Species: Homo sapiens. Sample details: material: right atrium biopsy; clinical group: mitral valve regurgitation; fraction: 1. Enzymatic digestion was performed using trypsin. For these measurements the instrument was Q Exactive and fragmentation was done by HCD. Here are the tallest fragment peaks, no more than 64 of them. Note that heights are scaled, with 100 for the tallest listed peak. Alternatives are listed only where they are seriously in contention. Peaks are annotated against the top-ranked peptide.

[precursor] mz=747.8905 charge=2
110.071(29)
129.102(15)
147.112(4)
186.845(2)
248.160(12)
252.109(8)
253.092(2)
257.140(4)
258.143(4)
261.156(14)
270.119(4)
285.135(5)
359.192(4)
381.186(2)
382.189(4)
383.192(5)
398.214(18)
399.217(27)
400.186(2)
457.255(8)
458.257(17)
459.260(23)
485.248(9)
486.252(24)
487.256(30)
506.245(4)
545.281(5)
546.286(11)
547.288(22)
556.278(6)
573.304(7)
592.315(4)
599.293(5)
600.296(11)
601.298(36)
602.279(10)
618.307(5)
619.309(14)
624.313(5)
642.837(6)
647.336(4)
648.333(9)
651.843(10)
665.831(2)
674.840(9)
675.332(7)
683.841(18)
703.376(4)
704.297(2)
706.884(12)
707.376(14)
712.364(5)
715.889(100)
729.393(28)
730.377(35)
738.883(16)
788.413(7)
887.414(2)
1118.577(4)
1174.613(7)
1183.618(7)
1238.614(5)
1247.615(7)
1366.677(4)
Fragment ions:
129.10: y1-H2O
147.11: y1
248.16: y2
359.19: y3-H2O
506.25: y4
624.31: b10 2+
651.84: y11-CH4SO 2+
665.83: b11-H2O 2+
674.84: b11 2+
675.33: y11-NH3 2+
683.84: y11 2+
715.89: precursor-CH4SO 2+
738.88: precursor-H2O 2+
788.41: y7
1118.58: b9
1174.61: y10-CH4SO
1183.62: b10-CH4SO
1238.61: y10
1247.62: b10
1366.68: y11
Leading candidate: KQM[Oxidation]FRPGKEETK
Posterior probability: 99%
Could also be: n/a
Molecular formula: C64H107N19O20S
Precursor error: +0.3 ppm
Explained intensity: 33%
Neutral mass: 1493.766 Da